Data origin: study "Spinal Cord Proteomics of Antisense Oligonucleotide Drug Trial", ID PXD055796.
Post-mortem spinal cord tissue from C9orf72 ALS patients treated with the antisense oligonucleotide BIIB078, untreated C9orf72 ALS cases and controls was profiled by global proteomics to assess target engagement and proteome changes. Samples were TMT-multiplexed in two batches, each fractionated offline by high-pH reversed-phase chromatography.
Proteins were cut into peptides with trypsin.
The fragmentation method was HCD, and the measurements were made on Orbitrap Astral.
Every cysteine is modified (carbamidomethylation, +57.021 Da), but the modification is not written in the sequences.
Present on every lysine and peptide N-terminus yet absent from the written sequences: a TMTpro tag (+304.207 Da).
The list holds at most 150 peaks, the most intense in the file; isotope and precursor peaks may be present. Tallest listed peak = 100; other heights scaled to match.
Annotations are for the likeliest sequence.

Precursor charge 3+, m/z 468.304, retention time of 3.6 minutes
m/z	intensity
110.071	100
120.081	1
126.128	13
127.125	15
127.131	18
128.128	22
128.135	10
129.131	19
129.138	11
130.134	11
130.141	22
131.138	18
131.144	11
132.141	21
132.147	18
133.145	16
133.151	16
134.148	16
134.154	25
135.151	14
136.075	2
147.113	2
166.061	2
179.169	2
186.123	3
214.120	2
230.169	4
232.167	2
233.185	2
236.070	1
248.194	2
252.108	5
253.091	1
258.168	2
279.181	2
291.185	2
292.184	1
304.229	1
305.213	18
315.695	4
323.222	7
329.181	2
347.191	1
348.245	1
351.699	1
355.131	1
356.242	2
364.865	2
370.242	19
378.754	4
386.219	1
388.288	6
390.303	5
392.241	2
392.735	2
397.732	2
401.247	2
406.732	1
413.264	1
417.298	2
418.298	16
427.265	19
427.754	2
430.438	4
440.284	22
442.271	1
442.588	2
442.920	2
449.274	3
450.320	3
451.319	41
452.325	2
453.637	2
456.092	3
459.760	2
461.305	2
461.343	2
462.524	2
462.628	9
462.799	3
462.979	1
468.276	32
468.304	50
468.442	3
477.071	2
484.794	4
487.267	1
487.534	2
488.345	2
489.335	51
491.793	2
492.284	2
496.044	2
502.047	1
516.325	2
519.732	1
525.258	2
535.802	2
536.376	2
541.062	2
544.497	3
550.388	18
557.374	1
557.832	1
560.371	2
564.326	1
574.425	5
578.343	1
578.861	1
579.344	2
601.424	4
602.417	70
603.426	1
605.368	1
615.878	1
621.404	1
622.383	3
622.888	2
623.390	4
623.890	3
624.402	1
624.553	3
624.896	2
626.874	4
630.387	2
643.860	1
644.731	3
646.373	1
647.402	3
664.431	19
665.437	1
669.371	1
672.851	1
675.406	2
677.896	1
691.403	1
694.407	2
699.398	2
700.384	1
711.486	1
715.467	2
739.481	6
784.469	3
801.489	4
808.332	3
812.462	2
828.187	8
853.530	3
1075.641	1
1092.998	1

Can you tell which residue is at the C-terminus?
Residue: lysine (K).

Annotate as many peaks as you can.
451.319: y1; 550.388: y2; 664.431: y3; 801.489: y4; 401.247: y4^2; 418.298: b1; 489.335: b2; 602.417: b3; 739.481: b4; 370.242: b4^2; 427.265: b5^2; 647.402: y3-17; 784.469: y4-17; 392.735: y4-17^2; 449.274: y5-17^2; 484.794: y6-17^2; 390.303: a1; 461.343: a2; 574.425: a3; 711.486: a4; 462.628: precursor-17^3; 468.304: precursor^3; 186.123: int NV-28; 214.120: int NV; 252.108: int HN; 110.071: immonium H; 305.213: intact tag; 126.128: tag reporter; 127.125: tag reporter; 127.131: tag reporter; 128.128: tag reporter; 128.135: tag reporter; 129.131: tag reporter; 129.138: tag reporter; 130.134: tag reporter; 130.141: tag reporter; 131.138: tag reporter; 131.144: tag reporter; 132.141: tag reporter; 132.147: tag reporter; 133.145: tag reporter; 133.151: tag reporter; 134.148: tag reporter; 134.154: tag reporter; 135.151: tag reporter; 452.325: y1 iso1; 603.426: b3 iso1; 665.437: y3 iso1

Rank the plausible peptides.
LALHNVK
Match probability: 0.99

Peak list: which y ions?
y1, y2, y3 and y4.